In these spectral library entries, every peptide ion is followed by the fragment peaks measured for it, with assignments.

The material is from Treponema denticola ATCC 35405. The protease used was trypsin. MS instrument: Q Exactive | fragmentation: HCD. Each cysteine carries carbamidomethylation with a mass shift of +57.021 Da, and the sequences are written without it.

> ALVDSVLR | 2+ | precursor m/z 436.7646
120.0811|59.18,128.1071|9.72,129.1024|60.50,130.0866|18.76,136.0759|24.99,141.1025|4.44,143.1183|3.70,147.1131|27.29
155.0816|4.84,156.1136|5.02,157.1339|100.00 (a2),158.0928|14.84 (y1-NH3),159.0920|20.94,169.0975|6.20 (int(SV-H2O)),169.1340|7.21,170.0606|4.65
171.1132|3.70,173.1288|27.78,175.1193|57.76 (y1),183.1499|3.42,185.1288|34.64 (b2),185.1647|11.65 (int(LV-CO)),186.1241|4.50,187.0874|3.32
187.1080|8.66 (int(SV)),187.1440|7.55,191.1182|11.63,196.1449|7.65,197.1283|10.21,199.1809|3.54,200.1404|3.41,201.1235|12.38
207.1128|3.78,213.1612|5.55 (int(LV)),215.1030|5.57 (int(VD)),215.1392|4.20,219.1134|3.40,224.1400|3.71,226.1187|6.56,242.1865|3.71
244.1668|4.15,256.1451|4.42,260.1969|12.38,261.1595|4.80,271.1768|18.92 (y2-NH3),272.1733|5.64,275.2077|5.87,284.1208|13.85
288.2037|9.74 (y2),302.1350|12.74 (int(VDS)),355.1994|3.52,373.1509|4.44,383.1934|4.14,446.2608|3.72,474.3036|60.06 (y4),558.3445|5.81
571.3204|4.69 (y5-H2O),572.3093|5.03 (y5-NH3),573.3341|4.91,589.3316|61.04 (y5),627.3973|5.60,670.3896|3.34 (y6-H2O),688.3998|59.28 (y6),744.4488|3.40
Probability: 0.99

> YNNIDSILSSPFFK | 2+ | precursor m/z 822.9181
120.0810|19.04 (Imm-F),129.1025|21.59 (y1-H2O),130.0863|7.97 (y1-NH3),136.0758|100.00 (Imm-Y),147.0443|3.52,147.1131|13.04 (y1),157.1340|3.56,173.1288|6.65 (int(SI-CO))
175.1195|3.09,181.0972|3.10,183.1132|5.83 (int(SI-H2O)),185.0924|3.33 (int(SP)),185.1285|3.81,187.1440|3.47,200.1397|14.23 (int(NI-CO)),201.1235|5.68 (int(SI))
212.0677|4.31,215.1392|7.01,217.1336|8.86 (int(PF-CO)),223.1558|7.29,226.1186|3.93,228.1345|8.04 (int(NI)),229.0939|9.32 (int(NN)),229.1187|4.39 (int(ID))
233.0923|15.94,243.1338|6.31,245.1290|17.76 (int(PF)),249.1602|19.20,250.1192|4.86 (a2),251.1505|5.94,254.1142|3.01,261.0871|15.23 (b2-NH3)
262.1385|3.98,270.1447|3.25,276.1721|6.33 (y2-H2O),277.1542|9.56 (y2-NH3),278.1137|55.03 (b2),294.1814|26.93 (y2),297.1564|7.83,298.1387|8.32 (int(IDS-H2O))
300.1549|5.40,316.1502|7.53 (int(IDS)),332.1604|5.61 (int(SPF)),342.1754|3.45 (int(NNI)),343.1617|3.78 (int(NID)),375.1306|9.71 (b3-NH3),392.1573|18.10 (b3),392.1992|8.89 (int(PFF))
396.2285|4.07,429.2319|3.99 (int(IDSI)),441.2523|6.55 (y3),443.1923|10.06,460.2192|4.69,538.3034|51.51 (y4),547.3035|3.67,607.3243|3.54 (y5-H2O)
625.3345|16.46 (y5),646.3701|4.43,712.3671|16.00 (y6),825.4514|16.04 (y7),938.5315|4.17 (y8),959.5131|5.69,1025.5667|7.10 (y9),1140.5968|12.07 (y10)
Probability: 0.99

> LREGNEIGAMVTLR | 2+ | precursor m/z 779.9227
120.0810|26.59,129.1024|43.79,130.0860|12.62,136.0759|29.11,147.1132|22.54,156.1132|7.16,158.0925|17.10 (y1-NH3),175.1192|100.00 (y1)
183.1131|6.86 (int(VT-H2O)),187.1079|6.20,187.1441|13.20 (int(TL-CO)),200.1393|6.12,201.1233|9.50 (int(VT)),211.1439|7.43,215.1392|17.70 (int(TL)),244.0932|8.29 (int(NE))
244.1658|6.26,253.1662|61.67 (b2-NH3),260.1974|6.53,262.1512|6.77,270.1931|17.35 (b2),271.1756|16.05 (y2-NH3),277.1176|6.48,288.2031|13.95 (y2)
301.1140|7.99 (int(EGN)),303.1765|10.59,371.2363|8.22 (a3),372.2259|9.67 (y3-NH3),389.2520|10.48 (y3),470.7465|10.51 (b9 2+),488.3188|7.48 (y4),619.3591|7.16 (y5)
671.3525|13.72 (a6),682.3212|6.92 (b6-NH3),690.3936|7.01 (y6),699.3422|24.19 (b6),714.8701|21.36 (y13-NH3 2+),723.3800|7.86 (y13 2+),747.4193|51.68 (y7),757.9125|21.25
762.4088|9.84,762.8977|7.60,770.9155|13.11 (parent-H2O 2+),771.4153|22.09 (parent-NH3 2+),812.4202|8.41 (b7),860.5029|39.68 (y8),869.4482|12.16 (b8),912.4984|9.54
940.4848|34.13 (b9),989.5479|14.43 (y9),1043.5386|14.40,1071.5251|28.91 (b10),1103.5887|7.22 (y10),1142.6025|24.27 (y11-H2O),1160.6136|25.13 (y11),1170.5958|9.86 (b11)
1227.6274|8.95,1243.6527|8.40 (a12),1253.6301|10.81 (b12-H2O),1271.6418|22.74 (b12),1289.6532|43.07 (y12),1356.7350|26.68 (a13),1384.7150|9.15 (b13),1402.7474|8.83
Probability: 0.99

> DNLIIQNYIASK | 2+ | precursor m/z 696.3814
120.0811|10.13,129.1025|5.94 (y1-H2O),130.0863|2.02 (y1-NH3),136.0758|4.80 (Imm-Y),143.0455|1.93,147.1131|4.66 (y1),185.0560|9.14,195.0400|3.92
199.1808|6.09 (int(LI-CO)),202.0824|9.31 (a2),212.0669|10.38 (b2-H2O),213.0509|9.53 (b2-NH3),216.1340|2.00 (y2-H2O),226.0826|1.46,227.1758|2.91 (int(LI)),228.1337|1.21 (int(NL))
230.0774|100.00 (b2),234.1450|8.58 (y2),242.1503|7.35 (int(IQ)),243.1089|6.45 (int(QN)),249.1601|1.26,250.1187|3.73 (int(NY-CO)),267.1497|2.29,278.1140|6.59 (int(NY))
280.1299|1.64,298.1394|5.30,305.1822|11.48 (y3),315.1665|8.45 (a3),325.1513|2.85 (b3-H2O),326.1337|1.63 (b3-NH3),343.1617|32.42 (b3),355.2348|1.84 (int(IIQ))
356.1932|9.36 (int(IQN)),361.1516|2.11,388.1622|2.21,389.1458|5.01,391.1981|7.26 (int(NYI)),393.2133|1.58,406.1723|9.50 (int(QNY)),411.2244|5.96
418.2667|8.79 (y4),428.2496|1.32 (a4),434.1667|1.60,456.2480|2.43 (b4),462.2354|1.77 (int(NYIA)),469.2791|1.27 (int(IIQN)),474.2339|3.67,491.2621|4.05
501.2442|1.75,502.2305|5.04,504.2831|1.28,519.2576|9.42 (int(IQNY)),573.2661|2.16,581.3302|3.96 (y5),587.3228|2.13,590.2943|1.38
604.3461|2.26,615.3134|1.88,632.3411|4.68,805.4215|1.33 (y7-H2O),806.4055|5.29 (y7-NH3),823.4308|4.93 (y7),936.5165|11.33 (y8),1049.5962|3.48 (y9)
Probability: 0.99

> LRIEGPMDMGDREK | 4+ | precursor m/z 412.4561
120.0810|48.61,127.0870|20.09 (b2-NH3 2+),129.1025|70.31 (y1-H2O),130.0864|39.99 (y1-NH3),136.0759|20.80,143.0817|69.73,147.1131|70.36 (y1),153.1026|21.40
155.0818|12.68,161.0925|67.82,171.0765|45.83,173.1286|29.42,175.1192|7.49,183.1133|14.00,189.0871|40.36,201.0696|11.82
201.1057|11.65,201.1237|23.85,215.1391|15.78,219.0801|31.91,229.1187|65.14,233.1653|11.03,243.1345|14.97,247.0747|16.67
253.1661|68.90 (b2-NH3),261.1600|7.09,270.1467|17.00,270.1927|44.87 (b2),276.1729|15.93 (b5-H2O 2+),294.1815|100.00,304.1618|9.61,330.1648|9.89
342.2027|28.20,344.1284|11.38 (int(PMD)),355.2832|9.50 (a3),368.1765|14.29 (y6 2+),383.2793|10.93 (b3),399.1862|6.29,399.2366|5.96 (int(RIE)),407.2660|39.92
425.6914|11.72 (y7 2+),432.2579|15.91 (y3),456.2550|10.53 (int(RIEG)),476.2113|18.59,484.2529|10.88,484.3260|12.57 (a4),491.2098|7.24 (y8 2+),512.3215|24.82 (b4)
518.2981|18.52,536.3092|47.80,541.3468|20.10 (a5),547.2838|6.82 (y4),551.3314|15.77 (b5-H2O),569.3411|69.34 (b5),586.2958|9.63 (y5-H2O),604.3047|61.96 (y5)
607.2491|14.05,635.3765|60.94,722.2806|12.18,727.4739|6.41,735.3470|37.50 (y6),736.3352|5.99,850.3723|32.47 (y7),981.4238|13.16 (y8)
Probability: 0.99